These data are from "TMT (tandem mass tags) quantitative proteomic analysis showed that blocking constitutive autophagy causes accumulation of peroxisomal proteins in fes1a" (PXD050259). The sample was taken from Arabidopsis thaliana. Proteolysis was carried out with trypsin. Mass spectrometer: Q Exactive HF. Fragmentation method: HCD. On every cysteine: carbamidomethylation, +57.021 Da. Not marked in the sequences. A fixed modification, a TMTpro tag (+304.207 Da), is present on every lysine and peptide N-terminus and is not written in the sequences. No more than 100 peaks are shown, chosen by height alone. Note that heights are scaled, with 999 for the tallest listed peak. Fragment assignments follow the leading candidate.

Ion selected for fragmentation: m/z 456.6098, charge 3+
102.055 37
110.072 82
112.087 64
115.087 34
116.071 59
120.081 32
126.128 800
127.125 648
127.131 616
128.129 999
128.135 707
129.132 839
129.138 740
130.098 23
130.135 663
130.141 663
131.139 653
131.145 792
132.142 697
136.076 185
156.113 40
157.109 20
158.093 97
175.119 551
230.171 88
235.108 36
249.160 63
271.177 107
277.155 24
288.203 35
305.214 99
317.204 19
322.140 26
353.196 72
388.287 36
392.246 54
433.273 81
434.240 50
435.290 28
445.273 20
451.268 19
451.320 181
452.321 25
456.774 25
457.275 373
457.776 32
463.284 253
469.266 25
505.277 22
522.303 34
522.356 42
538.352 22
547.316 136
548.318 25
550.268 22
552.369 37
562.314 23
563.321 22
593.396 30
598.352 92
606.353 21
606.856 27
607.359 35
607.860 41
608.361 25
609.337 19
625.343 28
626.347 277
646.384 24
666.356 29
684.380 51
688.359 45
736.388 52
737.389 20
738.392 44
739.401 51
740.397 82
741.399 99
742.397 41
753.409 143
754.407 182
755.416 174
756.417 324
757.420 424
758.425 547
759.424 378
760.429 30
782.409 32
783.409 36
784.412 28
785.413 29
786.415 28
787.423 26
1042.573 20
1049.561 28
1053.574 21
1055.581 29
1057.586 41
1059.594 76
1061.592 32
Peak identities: {"102.055": "imm. E", "126.128": "reporter", "127.125": "reporter", "127.131": "reporter", "128.129": "reporter", "128.135": "reporter", "129.132": "reporter", "129.138": "reporter", "130.135": "reporter", "130.141": "reporter", "131.139": "reporter", "131.145": "reporter", "132.142": "reporter", "305.214": "whole tag", "433.273": "b1", "451.320": "y1", "452.321": "y1 iso1", "522.356": "y2", "547.316": "b2", "548.318": "b2 iso1", "593.396": "y3", "646.384": "b3", "757.420": "b4-H2O"}
Call: QNVEAAK
Certainty: strong, 95%
Lower-ranked matches: none
Mods: only the fixed ones; Theoretical neutral mass: 1366.8066 Da; Neutral mass: 1366.808 Da; Stretches of unproven order: none